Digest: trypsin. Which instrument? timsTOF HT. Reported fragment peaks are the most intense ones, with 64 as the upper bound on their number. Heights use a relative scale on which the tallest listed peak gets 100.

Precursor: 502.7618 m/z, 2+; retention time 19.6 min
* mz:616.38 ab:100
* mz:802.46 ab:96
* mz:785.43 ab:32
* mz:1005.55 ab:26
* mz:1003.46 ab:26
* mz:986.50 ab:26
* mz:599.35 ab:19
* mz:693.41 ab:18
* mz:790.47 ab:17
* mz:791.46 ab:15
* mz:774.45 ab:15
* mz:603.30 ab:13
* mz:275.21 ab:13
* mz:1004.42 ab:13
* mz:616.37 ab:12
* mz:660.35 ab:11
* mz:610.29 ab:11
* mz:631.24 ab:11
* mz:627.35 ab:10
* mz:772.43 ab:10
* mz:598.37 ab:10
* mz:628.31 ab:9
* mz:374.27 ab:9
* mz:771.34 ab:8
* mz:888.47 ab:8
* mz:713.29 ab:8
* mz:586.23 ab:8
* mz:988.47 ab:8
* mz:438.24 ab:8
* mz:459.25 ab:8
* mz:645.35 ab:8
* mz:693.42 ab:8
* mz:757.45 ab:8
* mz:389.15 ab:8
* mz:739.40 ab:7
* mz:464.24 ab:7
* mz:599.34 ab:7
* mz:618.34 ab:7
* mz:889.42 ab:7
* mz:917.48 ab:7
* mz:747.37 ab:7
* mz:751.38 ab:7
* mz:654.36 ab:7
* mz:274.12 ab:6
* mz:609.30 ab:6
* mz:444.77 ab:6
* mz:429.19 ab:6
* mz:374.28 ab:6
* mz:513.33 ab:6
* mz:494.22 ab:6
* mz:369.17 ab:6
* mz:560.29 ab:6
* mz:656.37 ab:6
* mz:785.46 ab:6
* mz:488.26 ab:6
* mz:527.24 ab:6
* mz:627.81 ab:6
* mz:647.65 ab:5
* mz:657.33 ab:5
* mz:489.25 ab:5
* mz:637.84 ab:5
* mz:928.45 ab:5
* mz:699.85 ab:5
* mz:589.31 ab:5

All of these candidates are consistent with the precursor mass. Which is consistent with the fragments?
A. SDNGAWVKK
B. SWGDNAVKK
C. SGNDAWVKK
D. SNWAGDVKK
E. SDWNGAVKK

SDWNGAVKK, candidate E. Looking at matched b and y ions, we get 6 for A, 6 for B, 5 for C, 5 for D and 8 for E.

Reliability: 0.98
Interpreted peaks: 616.38: y6+; 802.46: y7+; 785.43: y7-NH3+; 599.35: y6-NH3+; 275.21: y2+; 631.24: b6+; 713.29: b7-NH3+; 459.25: y8++; 389.15: b3+; 917.48: y8+; 374.28: y3+